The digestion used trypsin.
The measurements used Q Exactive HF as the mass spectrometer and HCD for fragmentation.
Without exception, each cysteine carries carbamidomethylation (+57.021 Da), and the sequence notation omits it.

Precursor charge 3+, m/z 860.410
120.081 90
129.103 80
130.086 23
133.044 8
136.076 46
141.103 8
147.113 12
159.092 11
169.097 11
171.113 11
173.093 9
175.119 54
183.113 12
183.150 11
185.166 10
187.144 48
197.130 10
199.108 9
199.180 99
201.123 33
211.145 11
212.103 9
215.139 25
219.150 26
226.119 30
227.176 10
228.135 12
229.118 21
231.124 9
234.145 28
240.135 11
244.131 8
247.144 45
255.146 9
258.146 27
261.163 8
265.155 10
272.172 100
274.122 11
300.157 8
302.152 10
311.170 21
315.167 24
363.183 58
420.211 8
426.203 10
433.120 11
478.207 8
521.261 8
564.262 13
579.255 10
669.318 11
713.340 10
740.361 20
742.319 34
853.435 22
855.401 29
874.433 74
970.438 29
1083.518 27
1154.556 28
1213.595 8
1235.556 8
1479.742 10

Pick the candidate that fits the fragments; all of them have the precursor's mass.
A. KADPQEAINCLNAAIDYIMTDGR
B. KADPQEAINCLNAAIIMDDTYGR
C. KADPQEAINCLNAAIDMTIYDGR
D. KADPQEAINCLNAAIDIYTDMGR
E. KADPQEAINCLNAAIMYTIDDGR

Answer: D
Matched b and y fragment ions: 12 for A, 10 for B, 11 for C, 15 for D and 10 for E.

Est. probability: 0.99
Fragment annotation:
133.044	C(cam) immonium
136.076	Y immonium
175.119	y1
183.113	b2-NH3
300.157	internal AID
315.167	b3
363.183	y3
426.203	internal PQEA
478.207	y4
564.262	b10++
579.255	y5
669.318	b6
713.340	b13++
740.361	b7
742.319	y6
853.435	b8
855.401	y7
970.438	y8
1083.518	y9
1154.556	y10